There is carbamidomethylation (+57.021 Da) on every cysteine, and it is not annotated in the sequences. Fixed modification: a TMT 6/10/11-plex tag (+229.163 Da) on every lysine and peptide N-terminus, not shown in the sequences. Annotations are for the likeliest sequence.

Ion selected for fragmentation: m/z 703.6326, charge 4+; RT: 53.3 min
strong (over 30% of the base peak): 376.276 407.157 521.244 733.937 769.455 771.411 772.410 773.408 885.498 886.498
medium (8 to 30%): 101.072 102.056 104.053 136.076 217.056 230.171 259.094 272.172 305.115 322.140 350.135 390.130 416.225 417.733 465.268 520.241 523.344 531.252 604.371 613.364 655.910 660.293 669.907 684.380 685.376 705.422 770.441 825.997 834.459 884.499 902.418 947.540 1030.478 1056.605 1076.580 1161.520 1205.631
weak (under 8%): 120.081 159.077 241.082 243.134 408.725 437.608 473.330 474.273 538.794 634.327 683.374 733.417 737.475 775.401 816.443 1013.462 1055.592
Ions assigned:
272.172: y2
416.225: y4
531.252: y5
660.293: y6
902.418: y8
1030.478: y9
1161.520: y10
613.364: b7²⁺
669.907: b8²⁺
733.937: b9²⁺
769.455: b10²⁺
825.997: b11²⁺
322.140: y6-NH3²⁺
1013.462: y9-NH3
101.072: imm Q
102.056: imm E
104.053: imm M
230.171: whole tag
Proposed peptide: LKD[Dehydrated]LEEGIQALMQELEDGSPR
Estimated confidence: very weak
Alternatives: LKDLEE[Dehydrated]GIQALMQELEDGSPR [very weak]; LKDLE[Dehydrated]EGIQALMQELEDGSPR [very weak]
The doubt is over which residue is modified.
Taxon: Rattus norvegicus

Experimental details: Organism of origin: Rattus norvegicus. Sample conditions: material: adenohypophysis; multiplexed conditions: negative control and GnRH (gonadorelin) treated. Digestion of the proteins employed trypsin. Spectra were recorded on Q Exactive HF using HCD fragmentation.